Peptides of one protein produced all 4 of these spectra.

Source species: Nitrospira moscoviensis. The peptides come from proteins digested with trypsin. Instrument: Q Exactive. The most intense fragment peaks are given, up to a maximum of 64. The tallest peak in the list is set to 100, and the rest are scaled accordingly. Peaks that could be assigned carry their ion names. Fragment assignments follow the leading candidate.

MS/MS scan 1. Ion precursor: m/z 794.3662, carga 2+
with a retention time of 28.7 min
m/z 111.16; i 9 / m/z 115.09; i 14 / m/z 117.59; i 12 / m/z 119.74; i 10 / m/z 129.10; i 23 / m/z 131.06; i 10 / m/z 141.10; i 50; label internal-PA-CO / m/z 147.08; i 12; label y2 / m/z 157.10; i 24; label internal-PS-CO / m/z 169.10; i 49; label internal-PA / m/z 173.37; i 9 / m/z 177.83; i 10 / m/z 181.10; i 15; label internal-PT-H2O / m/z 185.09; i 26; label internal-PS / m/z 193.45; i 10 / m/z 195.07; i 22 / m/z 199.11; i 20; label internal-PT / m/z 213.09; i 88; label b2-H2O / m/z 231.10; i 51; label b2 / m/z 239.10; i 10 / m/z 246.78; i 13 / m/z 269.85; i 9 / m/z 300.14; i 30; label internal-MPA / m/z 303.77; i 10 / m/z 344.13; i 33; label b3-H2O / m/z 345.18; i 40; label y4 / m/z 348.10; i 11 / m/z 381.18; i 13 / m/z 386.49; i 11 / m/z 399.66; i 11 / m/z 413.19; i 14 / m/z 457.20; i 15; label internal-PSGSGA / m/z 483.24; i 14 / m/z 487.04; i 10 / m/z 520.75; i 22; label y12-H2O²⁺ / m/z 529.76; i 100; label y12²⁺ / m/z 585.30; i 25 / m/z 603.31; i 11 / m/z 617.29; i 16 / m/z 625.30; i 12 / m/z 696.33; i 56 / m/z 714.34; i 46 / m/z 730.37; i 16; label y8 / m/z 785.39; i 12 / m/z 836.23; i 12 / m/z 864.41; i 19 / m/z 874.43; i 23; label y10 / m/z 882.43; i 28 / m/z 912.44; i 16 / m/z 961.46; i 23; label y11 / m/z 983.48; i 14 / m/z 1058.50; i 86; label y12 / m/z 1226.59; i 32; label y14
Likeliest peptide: ETMPAPSGSGAKEPTAG, confident

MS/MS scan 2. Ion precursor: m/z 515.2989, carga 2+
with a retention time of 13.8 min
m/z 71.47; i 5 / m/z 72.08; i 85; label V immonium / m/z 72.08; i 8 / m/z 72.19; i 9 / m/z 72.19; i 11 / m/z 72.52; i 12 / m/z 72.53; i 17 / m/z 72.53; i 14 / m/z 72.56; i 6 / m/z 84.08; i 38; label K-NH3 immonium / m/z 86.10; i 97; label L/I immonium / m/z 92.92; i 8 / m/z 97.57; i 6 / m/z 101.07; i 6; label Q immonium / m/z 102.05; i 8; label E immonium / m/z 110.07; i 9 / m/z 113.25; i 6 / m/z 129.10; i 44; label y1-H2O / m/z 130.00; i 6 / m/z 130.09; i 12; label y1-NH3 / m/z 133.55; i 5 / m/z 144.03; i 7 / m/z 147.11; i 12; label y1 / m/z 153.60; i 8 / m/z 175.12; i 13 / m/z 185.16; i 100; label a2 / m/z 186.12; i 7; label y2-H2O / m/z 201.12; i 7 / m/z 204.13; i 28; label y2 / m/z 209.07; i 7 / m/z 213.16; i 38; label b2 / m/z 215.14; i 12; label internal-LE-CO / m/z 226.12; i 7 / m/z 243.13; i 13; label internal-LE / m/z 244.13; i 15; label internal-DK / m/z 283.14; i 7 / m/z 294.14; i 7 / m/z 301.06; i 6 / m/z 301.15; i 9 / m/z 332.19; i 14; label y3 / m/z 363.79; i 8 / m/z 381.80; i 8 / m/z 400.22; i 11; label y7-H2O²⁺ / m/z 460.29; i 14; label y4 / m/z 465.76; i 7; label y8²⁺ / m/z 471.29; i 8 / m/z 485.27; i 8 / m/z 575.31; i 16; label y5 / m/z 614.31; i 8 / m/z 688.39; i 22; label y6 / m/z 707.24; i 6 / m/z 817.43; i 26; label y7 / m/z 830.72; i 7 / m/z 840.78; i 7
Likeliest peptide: VLEIDKQGK, confident

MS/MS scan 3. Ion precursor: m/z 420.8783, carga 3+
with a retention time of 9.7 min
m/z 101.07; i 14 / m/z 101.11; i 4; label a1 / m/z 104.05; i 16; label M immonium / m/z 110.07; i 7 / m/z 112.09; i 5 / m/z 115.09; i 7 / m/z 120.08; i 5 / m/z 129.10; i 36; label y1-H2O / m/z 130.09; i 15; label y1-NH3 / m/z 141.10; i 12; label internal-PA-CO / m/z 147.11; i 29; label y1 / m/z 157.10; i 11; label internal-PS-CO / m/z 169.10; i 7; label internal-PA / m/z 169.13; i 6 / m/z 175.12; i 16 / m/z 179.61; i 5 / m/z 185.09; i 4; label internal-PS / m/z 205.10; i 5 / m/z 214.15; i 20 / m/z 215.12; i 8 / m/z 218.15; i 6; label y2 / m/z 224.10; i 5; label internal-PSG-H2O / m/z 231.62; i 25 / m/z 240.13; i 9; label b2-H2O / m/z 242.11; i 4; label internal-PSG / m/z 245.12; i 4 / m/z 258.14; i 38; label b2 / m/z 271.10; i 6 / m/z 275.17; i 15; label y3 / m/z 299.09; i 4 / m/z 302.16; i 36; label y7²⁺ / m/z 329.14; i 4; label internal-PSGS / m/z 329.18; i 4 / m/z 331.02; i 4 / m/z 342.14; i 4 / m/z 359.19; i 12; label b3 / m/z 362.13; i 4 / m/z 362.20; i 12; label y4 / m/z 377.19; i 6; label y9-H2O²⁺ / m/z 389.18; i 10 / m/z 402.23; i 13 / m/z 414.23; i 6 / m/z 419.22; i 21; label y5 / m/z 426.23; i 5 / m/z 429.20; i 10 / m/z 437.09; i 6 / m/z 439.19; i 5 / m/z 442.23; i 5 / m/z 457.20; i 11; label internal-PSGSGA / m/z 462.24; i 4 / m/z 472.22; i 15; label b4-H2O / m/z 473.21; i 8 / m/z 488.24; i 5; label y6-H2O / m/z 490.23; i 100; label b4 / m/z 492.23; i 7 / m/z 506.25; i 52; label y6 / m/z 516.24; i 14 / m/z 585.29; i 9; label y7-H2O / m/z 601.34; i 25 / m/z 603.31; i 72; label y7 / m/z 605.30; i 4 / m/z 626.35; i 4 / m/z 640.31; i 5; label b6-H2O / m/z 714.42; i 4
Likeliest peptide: KETMPAPSGSGAK, confident

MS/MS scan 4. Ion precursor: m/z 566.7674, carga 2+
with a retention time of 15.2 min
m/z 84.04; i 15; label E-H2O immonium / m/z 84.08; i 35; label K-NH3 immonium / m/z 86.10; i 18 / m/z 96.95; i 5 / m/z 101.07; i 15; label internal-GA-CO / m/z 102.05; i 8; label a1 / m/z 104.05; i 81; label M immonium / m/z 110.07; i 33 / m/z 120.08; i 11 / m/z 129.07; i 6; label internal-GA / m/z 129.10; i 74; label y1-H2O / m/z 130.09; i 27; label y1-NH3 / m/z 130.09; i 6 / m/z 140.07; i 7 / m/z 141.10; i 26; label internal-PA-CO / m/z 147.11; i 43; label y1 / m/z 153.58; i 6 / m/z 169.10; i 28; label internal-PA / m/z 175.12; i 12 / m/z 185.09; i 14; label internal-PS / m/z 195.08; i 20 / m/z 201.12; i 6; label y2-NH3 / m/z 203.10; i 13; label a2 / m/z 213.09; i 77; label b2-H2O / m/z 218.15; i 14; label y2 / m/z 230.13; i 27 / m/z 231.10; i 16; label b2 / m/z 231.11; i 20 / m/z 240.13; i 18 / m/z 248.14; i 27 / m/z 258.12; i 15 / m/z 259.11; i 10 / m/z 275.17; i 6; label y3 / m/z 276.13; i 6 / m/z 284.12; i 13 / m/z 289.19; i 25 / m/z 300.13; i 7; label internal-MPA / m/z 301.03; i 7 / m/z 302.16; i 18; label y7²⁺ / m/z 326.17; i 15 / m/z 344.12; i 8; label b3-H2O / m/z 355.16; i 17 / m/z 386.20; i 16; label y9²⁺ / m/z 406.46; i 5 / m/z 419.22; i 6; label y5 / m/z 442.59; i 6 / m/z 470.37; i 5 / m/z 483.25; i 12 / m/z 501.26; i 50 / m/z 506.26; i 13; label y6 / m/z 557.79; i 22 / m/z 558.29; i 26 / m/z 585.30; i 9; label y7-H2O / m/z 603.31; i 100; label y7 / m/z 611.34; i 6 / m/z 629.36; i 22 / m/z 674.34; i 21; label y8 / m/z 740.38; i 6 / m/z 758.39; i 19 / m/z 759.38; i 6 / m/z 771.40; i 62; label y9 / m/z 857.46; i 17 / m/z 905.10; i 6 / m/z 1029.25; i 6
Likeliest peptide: ETMPAPSGSGAK, confident

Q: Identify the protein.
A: Polyribonucleotide nucleotidyltransferase (pnp, A0A0K2GJQ2).

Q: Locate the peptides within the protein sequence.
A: VLEIDKQGK (674-682), KETMPAPSGSGAK (688-700), ETMPAPSGSGAK (689-700), ETMPAPSGSGAKEPTAG (689-705).

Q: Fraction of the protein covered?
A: The peptides cover 27 of the 705 residues, i.e. 4%.